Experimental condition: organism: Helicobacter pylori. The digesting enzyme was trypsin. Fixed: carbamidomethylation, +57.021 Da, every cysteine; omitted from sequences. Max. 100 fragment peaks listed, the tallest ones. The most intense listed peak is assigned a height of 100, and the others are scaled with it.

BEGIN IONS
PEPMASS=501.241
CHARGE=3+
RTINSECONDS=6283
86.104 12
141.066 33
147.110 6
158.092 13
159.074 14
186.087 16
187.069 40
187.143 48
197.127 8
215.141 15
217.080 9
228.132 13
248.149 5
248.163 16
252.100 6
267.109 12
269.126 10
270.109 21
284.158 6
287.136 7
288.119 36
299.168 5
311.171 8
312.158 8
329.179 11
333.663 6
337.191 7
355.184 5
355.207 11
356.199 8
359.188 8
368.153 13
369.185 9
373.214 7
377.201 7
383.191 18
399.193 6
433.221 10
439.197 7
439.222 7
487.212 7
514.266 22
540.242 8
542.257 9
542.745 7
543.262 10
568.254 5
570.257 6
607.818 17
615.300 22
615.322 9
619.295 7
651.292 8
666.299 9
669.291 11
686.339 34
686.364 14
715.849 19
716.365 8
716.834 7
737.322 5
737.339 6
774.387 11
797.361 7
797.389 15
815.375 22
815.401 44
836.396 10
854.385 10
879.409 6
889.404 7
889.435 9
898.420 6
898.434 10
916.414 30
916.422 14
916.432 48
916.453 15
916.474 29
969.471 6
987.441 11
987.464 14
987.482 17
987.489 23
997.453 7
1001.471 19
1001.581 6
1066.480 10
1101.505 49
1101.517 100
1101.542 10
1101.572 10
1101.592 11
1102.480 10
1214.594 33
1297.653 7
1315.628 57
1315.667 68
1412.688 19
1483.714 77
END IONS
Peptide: ADTINATEATHETK (prob. 99%)
Mods: none; Intensity explained: 50%; Backbone bonds with an ion: 13 of 13; Stretches of unproven order: none
Peak labels:
y(10) 1101.52
y(12) 1315.67
int. TI-CO 187.14
y(8) 916.43
y(7) 815.40
b(2) 187.07
b(3) 288.12
y(6) 686.34
y(11) 1214.59
y(5) 615.30
y(4) 514.27
b(3)-H2O 270.11
y(13)++ 715.85
y(13)-H2O 1412.69
b(4)-H2O 383.19
y(9) 987.48
y(2) 248.16
int. NA 186.09
y(7)-H2O 797.39
int. TI 215.14
a(2) 159.07
int. NA-CO 158.09
int. HE 267.11
b(13)-H2O++ 669.29
int. NAT-H2O 269.13
int. DT 217.08
y(10)-H2O++ 542.26
int. TI-H2O 197.13
y(3)-H2O 359.19
y(10)-NH3++ 542.75
y(12)-H2O 1297.65
y(3) 377.20
y(12)+++ 439.22
int. NAT 287.14
y(1) 147.11
y(8)-H2O 898.42
y(9)-H2O 969.47
y(7)-H2O++ 399.19